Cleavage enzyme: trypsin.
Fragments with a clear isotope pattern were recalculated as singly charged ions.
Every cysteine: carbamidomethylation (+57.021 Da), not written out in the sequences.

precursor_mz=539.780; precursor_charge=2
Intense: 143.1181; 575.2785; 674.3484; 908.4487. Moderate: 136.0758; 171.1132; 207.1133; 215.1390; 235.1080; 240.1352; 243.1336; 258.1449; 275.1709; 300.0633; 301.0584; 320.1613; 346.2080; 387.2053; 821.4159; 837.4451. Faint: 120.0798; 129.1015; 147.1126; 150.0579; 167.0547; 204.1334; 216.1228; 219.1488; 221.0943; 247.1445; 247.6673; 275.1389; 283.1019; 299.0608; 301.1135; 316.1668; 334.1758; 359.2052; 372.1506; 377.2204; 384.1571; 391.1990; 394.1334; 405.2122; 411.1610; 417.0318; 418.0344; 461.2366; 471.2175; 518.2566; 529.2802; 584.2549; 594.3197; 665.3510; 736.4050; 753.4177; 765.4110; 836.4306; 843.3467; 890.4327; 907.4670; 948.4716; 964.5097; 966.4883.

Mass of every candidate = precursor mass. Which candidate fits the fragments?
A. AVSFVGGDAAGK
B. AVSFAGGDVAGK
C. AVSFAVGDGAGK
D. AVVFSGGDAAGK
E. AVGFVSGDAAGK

AVSFVGGDAAGK, option A.

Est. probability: 0.99
What each peak is: 908.4487 y10+, 575.2785 y7+, 674.3484 y8+, 143.1181 a2+, 207.1133 int. SF-CO, 171.1132 b2+, 235.1080 int. SF, 821.4159 y9+, 346.2080 y4+, 258.1449 b3+, 240.1352 b3-H2O+, 387.2053 b4-H2O+, 275.1709 y3+, 518.2566 y6+, 204.1334 y2+, 405.2122 b4+, 129.1015 y1-H2O+, 334.1758 int. VSF, 120.0798 Imm-F, 461.2366 y5+, 391.1990 int. SFVG, 219.1488 int. FV-CO, 147.1126 y1+, 316.1668 int. VSF-H2O, 377.2204 a4+, 301.1135 int. GGDA, 890.4327 y10-H2O+, 247.1445 int. FV